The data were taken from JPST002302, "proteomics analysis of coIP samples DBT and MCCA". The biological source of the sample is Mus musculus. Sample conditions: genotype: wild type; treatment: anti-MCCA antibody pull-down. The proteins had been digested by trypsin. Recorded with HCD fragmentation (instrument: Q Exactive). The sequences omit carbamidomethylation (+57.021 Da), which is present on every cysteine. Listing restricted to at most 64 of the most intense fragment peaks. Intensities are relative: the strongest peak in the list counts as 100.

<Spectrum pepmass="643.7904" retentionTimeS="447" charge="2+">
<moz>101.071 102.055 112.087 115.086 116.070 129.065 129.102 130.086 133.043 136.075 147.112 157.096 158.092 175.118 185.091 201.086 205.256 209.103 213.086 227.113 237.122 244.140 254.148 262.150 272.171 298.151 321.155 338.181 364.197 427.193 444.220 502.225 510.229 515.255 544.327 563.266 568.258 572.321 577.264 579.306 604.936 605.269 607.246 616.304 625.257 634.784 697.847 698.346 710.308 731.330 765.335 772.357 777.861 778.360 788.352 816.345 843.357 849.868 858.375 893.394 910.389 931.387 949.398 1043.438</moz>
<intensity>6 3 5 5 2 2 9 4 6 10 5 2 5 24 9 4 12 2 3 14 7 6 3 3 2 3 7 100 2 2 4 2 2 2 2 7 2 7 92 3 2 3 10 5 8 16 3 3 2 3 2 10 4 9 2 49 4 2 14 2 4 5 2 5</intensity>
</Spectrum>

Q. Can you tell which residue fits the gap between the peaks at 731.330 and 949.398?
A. They sit 218.068 apart, and that matches tryptophan (W) with dioxidation (residue mass 218.069).

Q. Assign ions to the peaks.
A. {"y1 +R": 175.12, "y2 +Y": 338.18, "y6": 843.36, "y8 +AE": 1043.44, "b2 +SR": 244.14, "b4 +AE": 444.22, "b5 +A": 515.26, "b7 +ES": 731.33, "b8 +W[Dioxidation]": 949.40, "y1-NH3": 158.09, "y2-NH3": 321.16, "b2-NH3": 227.11, "b3-NH3": 298.15, "b4-NH3": 427.19, "b8-H2O": 931.39, "precursor-H2O++": 634.78, "E immonium": 102.06, "R-NH3 immonium": 112.09, "Y immonium": 136.08}

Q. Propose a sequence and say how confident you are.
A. SRAEAESW[Dioxidation]YR [0.90]

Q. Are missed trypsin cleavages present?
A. Missed sites: 1, after R2.

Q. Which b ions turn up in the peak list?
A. b2, b4, b5, b7 and b8.

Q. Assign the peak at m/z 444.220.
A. For m/z 444.220, the assignment is b4: the first 4 residues (SRAE), charge 1+.